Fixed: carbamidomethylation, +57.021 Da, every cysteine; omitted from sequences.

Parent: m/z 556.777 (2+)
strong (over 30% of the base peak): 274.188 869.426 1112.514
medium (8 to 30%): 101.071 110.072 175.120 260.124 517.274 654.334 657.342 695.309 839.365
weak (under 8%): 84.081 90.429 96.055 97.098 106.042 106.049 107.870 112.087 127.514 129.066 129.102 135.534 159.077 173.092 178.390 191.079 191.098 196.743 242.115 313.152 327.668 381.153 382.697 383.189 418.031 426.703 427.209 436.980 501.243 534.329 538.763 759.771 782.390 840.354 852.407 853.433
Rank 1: TGTAQHGADVR, probability 0.99
Chemical formula: C44H73N17O17 | Share of listed intensity explained: 49% | Protein: Penicillin-binding protein A (pbpA2, A0ABY3YZR8) | Protein's organism: Streptomyces rimosus
What each peak is: 175.120 (y1), 274.188 (y2), 517.274 (y5), 654.334 (y6), 327.668 (y6²⁺), 782.390 (y7), 853.433 (y8), 159.077 (b2), 260.124 (b3), 839.365 (b9), 382.697 (y7-H2O²⁺), 383.189 (y7-NH3²⁺), 242.115 (b3-H2O), 313.152 (b4-H2O), 129.066 (int(GA)), 173.092 (int(TA)), 381.153 (int(HGAD)), 101.071 (imm. Q), 110.072 (imm. H), 112.087 (imm. R-NH3)

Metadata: The sample material stems from Streptomyces rimosus subsp. rimosus. The sample: material: cells. Proteins were cut into peptides with trypsin. Instrument: Q Exactive HF. Fragment peaks have been charge-reduced to 1+ wherever their charge could be determined.